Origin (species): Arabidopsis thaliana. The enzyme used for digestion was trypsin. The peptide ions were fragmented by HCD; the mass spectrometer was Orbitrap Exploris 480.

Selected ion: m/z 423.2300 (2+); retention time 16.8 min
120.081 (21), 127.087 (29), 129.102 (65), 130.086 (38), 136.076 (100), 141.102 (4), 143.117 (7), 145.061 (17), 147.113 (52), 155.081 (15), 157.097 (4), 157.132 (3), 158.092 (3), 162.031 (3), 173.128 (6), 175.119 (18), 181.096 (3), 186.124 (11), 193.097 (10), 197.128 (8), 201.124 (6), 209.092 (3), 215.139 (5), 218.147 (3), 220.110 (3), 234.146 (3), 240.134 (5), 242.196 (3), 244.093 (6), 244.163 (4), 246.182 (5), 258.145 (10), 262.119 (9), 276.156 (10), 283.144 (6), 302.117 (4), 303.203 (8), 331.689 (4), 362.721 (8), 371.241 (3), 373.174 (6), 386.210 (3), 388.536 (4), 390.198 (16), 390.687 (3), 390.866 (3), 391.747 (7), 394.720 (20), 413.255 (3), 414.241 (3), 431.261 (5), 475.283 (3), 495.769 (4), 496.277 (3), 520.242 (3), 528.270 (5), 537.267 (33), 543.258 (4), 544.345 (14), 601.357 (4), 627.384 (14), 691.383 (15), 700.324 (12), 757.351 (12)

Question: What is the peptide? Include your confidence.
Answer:
* GPM[Oxidation]LQGVK (99%)

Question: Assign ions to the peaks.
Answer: a2 127.087 | y1-18 129.102 | y1-17 130.086 | y1 147.113 | b2 155.081 | y2 246.182 | b3 302.117 | y3 303.203 | y7-64^2+ 362.721 | y7-17^2+ 386.210 | y7^2+ 394.720 | y4 431.261 | b5 543.258 | y5 544.345 | y6-64 627.384 | y6 691.383

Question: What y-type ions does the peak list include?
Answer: y1, y2, y3, y4, y5, y6 and y7.

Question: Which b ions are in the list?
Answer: b2, b3 and b5.